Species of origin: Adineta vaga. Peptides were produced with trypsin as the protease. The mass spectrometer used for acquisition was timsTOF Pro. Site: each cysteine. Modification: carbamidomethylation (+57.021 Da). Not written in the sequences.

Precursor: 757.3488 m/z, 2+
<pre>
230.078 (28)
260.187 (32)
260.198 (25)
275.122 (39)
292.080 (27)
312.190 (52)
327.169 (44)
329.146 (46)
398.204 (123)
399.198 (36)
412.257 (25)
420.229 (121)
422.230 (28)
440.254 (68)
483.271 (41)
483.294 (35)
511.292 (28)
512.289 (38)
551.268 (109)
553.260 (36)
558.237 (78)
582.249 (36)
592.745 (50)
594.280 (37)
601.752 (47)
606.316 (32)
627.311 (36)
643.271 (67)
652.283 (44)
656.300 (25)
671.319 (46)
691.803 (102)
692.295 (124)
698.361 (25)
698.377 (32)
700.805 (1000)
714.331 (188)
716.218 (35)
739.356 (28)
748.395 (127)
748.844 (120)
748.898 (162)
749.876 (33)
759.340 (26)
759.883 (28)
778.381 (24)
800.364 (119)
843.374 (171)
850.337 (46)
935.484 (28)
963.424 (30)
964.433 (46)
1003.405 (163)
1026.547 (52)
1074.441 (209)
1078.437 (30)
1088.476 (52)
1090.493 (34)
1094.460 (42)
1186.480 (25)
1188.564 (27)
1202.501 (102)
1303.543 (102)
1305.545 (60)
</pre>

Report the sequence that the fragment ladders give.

The precursor has m/z 757.3488 and charge 2+, which gives a neutral mass of 1512.683 Da.

y series read C-terminus first; origin at water plus a proton (19.018):
y2 260.198: +241.180 = a mass that would fit K + L/I
y3 420.229: +160.031 = C(+57.02)
y4 551.268: +131.039 = M
y5 714.331: +163.063 = Y
y6 843.374: +129.043 = E
y7 1003.405: +160.031 = C(+57.02)
y8 1074.441: +71.036 = A
y9 1202.501: +128.060 = Q
y10 1303.543: +101.042 = T
MH+ - last y ion: 210.15 = a mass that would fit L/I + P

Reading from the N-terminal end, the b series starts at a proton (1.007):
b? 312.190: +311.183 = residues left unassigned
b? 440.254: +128.064 = Q
b? 511.292: +71.038 = A
b? 671.319: +160.027 = C(+57.02)
b? 800.364: +129.045 = E
b? 963.424: +163.060 = Y
b? 1094.460: +131.036 = M
Subtracting water and the last b ion from MH+: 401.22 = residues left unassigned

Sequence with mass gaps: [210.15 Da]TQACEYMC[241.180 Da].

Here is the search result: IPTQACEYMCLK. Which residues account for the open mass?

210.15 Da is IP, whose residues add up to 210.137.
241.180 Da is LK, whose residues add up to 241.179.
Its calculated mass is 1512.677 Da, and the precursor gives 1512.683.

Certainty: near certain
Peaks accounted for:
* 260.198 = y(2)
* 292.080 = internal MC
* 312.190 = b(3)
* 327.169 = internal PTQ
* 398.204 = internal PTQA
* 412.257 = a(4)
* 420.229 = y(3)
* 440.254 = b(4)
* 483.294 = a(5)
* 511.292 = b(5)
* 551.268 = y(4)
* 558.237 = internal PTQAC
* 592.745 = y(9)-H2O^2
* 601.752 = y(9)^2
* 643.271 = y(10)-H2O^2
* 652.283 = y(10)^2
* 671.319 = b(6)
* 691.803 = y(11)-H2O^2
* 692.295 = y(11)-NH3^2
* 700.805 = y(11)^2
* 714.331 = y(5)
* 800.364 = b(7)
* 843.374 = y(6)
* 963.424 = b(8)
* 1003.405 = y(7)
* 1074.441 = y(8)
* 1094.460 = b(9)
* 1202.501 = y(9)
* 1303.543 = y(10)